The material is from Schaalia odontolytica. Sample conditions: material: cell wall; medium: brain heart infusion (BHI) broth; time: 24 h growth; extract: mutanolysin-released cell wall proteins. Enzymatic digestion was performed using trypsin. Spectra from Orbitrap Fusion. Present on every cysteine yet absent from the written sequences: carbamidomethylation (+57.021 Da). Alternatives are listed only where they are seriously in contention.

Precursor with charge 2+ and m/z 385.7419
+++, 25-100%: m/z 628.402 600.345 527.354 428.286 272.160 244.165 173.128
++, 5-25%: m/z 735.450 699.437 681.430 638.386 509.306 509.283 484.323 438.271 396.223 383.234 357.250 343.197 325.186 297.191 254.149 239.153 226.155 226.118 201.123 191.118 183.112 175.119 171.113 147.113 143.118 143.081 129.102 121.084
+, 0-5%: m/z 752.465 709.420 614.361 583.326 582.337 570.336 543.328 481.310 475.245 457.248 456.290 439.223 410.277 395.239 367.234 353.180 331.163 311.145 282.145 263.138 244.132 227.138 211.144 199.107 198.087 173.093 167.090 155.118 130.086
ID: AATVALPK, 99%
Modified residues: none
Calculated mass: 769.4698 Da
Error: -0.7 ppm
Intensity explained: 67%
Bond coverage: 7 of 7
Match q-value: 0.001
Measured neutral mass: 769.469 Da
Annotated peaks: 129.102 y1-H2O; 130.086 y1-NH3; 143.081 b2; 143.118 int VA-CO; 147.113 y1; 171.113 int VA; 173.093 int AT; 173.128 int TV-CO; 183.112 int TV-H2O; 201.123 int TV; 211.144 int LP; 226.118 b3-H2O; 226.155 y2-H2O; 227.138 y2-NH3; 244.132 b3; 244.165 y2; 254.149 int ATV-H2O; 272.160 int ATV; 325.186 b4-H2O; 343.197 b4; 357.250 y3; 396.223 b5-H2O; 410.277 y4-H2O; 428.286 y4; 509.306 b6-H2O; 527.354 y5; 628.402 y6; 681.430 y7-H2O; 699.437 y7